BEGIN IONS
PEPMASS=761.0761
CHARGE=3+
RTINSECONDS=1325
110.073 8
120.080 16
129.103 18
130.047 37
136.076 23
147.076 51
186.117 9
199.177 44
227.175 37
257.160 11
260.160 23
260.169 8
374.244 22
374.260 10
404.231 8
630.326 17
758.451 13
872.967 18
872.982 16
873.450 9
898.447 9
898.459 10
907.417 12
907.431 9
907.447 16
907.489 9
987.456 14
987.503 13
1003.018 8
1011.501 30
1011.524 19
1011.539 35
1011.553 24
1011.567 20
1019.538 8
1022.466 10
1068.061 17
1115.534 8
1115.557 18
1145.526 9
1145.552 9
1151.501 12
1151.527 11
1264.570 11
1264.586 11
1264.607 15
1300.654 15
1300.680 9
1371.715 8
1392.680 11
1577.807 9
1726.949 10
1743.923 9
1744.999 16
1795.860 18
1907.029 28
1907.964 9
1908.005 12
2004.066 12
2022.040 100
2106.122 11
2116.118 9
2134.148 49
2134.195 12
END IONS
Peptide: LIFAGKQLEDGRTLSDYNIQ
Reliability: good, 90%
Modifications: none | Molecular formula: C101H161N27O33 | Calculated mass: 2280.1750 Da | Error: +13.8 ppm | Explained intensity: 44% | Cleavages seen: 7 of 19 | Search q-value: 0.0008 | Measured neutral mass: 2280.206 Da | Stretches of unproven order: A4-Q7, L8-D16
Peak assignments:
147.076  y1
260.160  y2
1907.964  y17
227.175  b2
374.244  b3
758.451  b7
872.967  b16²⁺
1908.005  b17
2022.040  b18
1011.524  b18²⁺
1068.061  b19²⁺
130.047  y1-NH3
1264.586  y11-NH3
1726.949  b16-H2O
1003.018  b18-NH3²⁺
199.177  a2
257.160  internal-KQ
404.231  internal-FAGK
120.080  imm. F
136.076  imm. Y

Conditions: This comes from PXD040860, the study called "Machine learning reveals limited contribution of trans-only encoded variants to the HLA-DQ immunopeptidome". Organism of origin: Homo sapiens. The peptides were not produced by a protease digestion step. Mass spectrometer: TripleTOF 5600.